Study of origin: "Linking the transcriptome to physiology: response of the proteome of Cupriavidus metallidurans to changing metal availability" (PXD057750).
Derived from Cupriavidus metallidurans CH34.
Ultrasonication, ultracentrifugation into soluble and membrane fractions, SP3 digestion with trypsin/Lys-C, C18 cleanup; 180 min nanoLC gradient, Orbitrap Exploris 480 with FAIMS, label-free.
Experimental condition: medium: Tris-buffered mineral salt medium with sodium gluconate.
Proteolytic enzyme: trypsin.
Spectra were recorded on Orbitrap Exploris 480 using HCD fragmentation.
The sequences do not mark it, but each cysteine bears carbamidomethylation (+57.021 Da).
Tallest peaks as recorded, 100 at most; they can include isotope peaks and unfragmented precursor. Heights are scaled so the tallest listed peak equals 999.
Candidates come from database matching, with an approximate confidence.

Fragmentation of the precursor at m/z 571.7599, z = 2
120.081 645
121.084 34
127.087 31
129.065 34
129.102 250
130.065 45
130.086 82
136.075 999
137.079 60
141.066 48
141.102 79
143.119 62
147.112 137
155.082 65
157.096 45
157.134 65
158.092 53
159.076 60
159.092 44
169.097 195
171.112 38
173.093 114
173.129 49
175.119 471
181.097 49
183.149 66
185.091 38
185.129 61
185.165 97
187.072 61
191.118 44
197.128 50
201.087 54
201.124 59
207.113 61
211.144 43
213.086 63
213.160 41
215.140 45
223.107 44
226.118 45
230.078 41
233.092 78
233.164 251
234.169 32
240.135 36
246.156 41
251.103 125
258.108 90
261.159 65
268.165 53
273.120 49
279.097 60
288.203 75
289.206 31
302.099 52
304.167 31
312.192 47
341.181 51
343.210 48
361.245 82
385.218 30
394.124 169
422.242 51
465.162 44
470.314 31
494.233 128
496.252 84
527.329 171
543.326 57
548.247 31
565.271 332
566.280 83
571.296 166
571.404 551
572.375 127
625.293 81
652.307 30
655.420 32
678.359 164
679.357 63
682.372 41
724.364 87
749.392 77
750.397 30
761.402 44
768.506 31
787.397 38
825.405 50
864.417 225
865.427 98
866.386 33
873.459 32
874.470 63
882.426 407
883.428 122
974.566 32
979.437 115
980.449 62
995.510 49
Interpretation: YDDAIAGFDR (99%)
PTMs: none
Chemical formula: C50H71N13O18
Monoisotopic mass: 1141.5040 Da
Precursor mass error: +1.1 ppm
Explained intensity: 44%
Backbone bonds with an ion: 7 of 9
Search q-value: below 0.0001
Residues whose order the peaks leave open: G7-D9
Annotated peaks:
120.08  F immonium
121.08  F immonium 13C
129.07  int(AG)
136.08  Y immonium
137.08  Y immonium 13C
157.13  int(AI-CO)
158.09  y1-NH3
159.08  int(DA-CO)
175.12  y1
185.13  int(AI)
187.07  int(DA)
251.10  a2
273.12  y2-NH3
279.10  b2
302.10  int(DDA)
394.12  b3
465.16  b4
494.23  y4
548.25  y5-NH3
565.27  y5
678.36  y6
679.36  y6 13C
749.39  y7
750.40  y7 13C
864.42  y8
865.43  y8 13C
979.44  y9
980.45  y9 13C